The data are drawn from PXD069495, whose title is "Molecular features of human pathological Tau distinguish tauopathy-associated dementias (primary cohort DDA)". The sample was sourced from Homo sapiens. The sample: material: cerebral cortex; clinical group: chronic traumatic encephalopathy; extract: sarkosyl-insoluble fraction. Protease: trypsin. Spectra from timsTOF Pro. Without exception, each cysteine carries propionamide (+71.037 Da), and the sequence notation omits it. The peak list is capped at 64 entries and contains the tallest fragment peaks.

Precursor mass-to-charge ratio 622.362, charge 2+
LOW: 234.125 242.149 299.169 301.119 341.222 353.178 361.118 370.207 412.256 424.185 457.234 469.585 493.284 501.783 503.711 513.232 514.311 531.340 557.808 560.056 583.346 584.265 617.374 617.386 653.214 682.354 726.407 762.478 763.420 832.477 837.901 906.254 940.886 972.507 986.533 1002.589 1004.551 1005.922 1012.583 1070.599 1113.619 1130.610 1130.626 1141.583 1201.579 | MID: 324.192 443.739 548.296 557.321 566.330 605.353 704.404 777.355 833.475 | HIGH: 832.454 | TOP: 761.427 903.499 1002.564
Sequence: IQVAAGSSNLKR (confidence 99%)
Mods: none; Elemental formula: C52H94N18O17; Theoretical neutral mass: 1242.7044 Da; Bond coverage: 7 of 11; From protein: Aldehyde dehydrogenase, mitochondrial (ALDH2, P05091); Location: 270-281; Species: Homo sapiens; Neutral mass: 1242.709 Da
Fragment ions: 242.149 = b2 | 299.169 = internal QVA | 324.192 = b3-NH3 | 341.222 = b3 | 370.207 = internal QVAA | 412.256 = b4 | 443.739 = y9-NH3 2+ | 493.284 = y10-NH3 2+ | 501.783 = y10 2+ | 617.374 = y5 | 704.404 = y6 | 761.427 = y7 | 832.454 = y8 | 903.499 = y9 | 1002.564 = y10 | 1113.619 = y11-NH3 | 1130.626 = y11